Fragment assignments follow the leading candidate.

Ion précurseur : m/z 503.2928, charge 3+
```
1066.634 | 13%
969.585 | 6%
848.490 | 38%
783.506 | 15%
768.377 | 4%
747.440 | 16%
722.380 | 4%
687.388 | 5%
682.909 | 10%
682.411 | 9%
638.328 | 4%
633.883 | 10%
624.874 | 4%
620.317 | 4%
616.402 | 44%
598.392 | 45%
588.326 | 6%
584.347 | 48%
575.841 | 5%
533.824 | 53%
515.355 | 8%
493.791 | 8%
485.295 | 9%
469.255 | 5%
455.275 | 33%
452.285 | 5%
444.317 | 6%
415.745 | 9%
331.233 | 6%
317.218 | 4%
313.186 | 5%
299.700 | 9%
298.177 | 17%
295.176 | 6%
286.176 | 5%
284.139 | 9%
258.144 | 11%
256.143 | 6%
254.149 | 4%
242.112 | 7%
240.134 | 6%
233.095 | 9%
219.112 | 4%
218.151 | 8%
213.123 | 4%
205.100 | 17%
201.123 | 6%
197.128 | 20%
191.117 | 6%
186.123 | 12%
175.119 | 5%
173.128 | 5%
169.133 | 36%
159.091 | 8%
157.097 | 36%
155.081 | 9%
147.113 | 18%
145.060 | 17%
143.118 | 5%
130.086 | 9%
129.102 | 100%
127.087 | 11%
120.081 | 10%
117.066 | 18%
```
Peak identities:
* 147.113 = y1+
* 317.218 = y3+
* 598.392 = y6+
* 299.700 = y6++
* 783.506 = y8+
* 969.585 = y9+
* 485.295 = y9++
* 1066.634 = y10+
* 533.824 = y10++
* 584.347 = y11++
* 633.883 = y12++
* 682.411 = y13++
* 455.275 = y13+++
* 145.060 = b2+
* 242.112 = b3+
* 129.102 = y1-H2O+
* 130.086 = y1-NH3+
* 624.874 = y12-H2O++
* 117.066 = a2+
* 254.149 = int. GPV
* 298.177 = int. PVT
* 452.285 = int. PALGL
* 469.255 = int. PWGK
* 638.328 = int. PVTPWG
* 159.091 = W immonium
* 682.909 = y13++ 13C
Peptide candidates:
1. SGPVTPWGKPALGLK [very high, 99%]
Modified residues: none
Formula: C71H114N18O18
Theoretical neutral mass: 1506.8558 Da
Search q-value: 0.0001
Precursor neutral mass: 1506.857 Da

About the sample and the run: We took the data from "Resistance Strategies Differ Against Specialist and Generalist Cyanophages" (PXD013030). Recorded for this sample: organism: Synechococcus; treatment: cyanophage infection. Protease: trypsin. For these measurements the instrument was Q Exactive and fragmentation was done by HCD.